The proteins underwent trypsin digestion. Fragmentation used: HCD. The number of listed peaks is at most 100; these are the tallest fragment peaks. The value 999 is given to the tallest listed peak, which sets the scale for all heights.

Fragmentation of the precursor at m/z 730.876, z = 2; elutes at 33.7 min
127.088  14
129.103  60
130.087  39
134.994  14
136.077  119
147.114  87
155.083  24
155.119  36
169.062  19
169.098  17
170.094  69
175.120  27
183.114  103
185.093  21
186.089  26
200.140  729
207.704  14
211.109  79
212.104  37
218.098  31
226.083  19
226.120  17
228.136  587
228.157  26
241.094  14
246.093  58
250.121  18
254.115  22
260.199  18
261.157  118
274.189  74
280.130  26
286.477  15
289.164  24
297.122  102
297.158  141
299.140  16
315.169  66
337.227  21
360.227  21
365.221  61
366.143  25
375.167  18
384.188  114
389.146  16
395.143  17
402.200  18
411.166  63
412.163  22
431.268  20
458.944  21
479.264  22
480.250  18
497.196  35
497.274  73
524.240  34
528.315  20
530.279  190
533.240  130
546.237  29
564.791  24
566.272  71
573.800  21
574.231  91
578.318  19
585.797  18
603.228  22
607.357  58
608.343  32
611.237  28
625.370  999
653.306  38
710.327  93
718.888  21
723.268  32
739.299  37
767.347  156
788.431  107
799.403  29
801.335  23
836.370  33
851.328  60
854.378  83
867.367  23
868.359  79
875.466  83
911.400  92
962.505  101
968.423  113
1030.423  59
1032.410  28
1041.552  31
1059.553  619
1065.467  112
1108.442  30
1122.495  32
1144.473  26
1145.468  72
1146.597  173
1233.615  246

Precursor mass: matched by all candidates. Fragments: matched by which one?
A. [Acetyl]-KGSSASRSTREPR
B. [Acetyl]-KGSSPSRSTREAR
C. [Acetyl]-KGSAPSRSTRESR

B
For the b and y ions, the match counts are 9 for A, 11 for B and 6 for C.

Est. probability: 0.85
Fragment ions:
m/z 175.12: y1
m/z 185.09: internal-SP
m/z 200.14: a2
m/z 211.11: b2-NH3
m/z 228.14: b2
m/z 297.16: b3-H2O
m/z 315.17: b3
m/z 384.19: b4-H2O
m/z 402.20: b4
m/z 530.28: y9 2+
m/z 564.79: y10-H2O 2+
m/z 573.80: y10 2+
m/z 875.47: y7
m/z 962.51: y8
m/z 1041.55: y9-H2O
m/z 1059.55: y9
m/z 1146.60: y10
m/z 1233.62: y11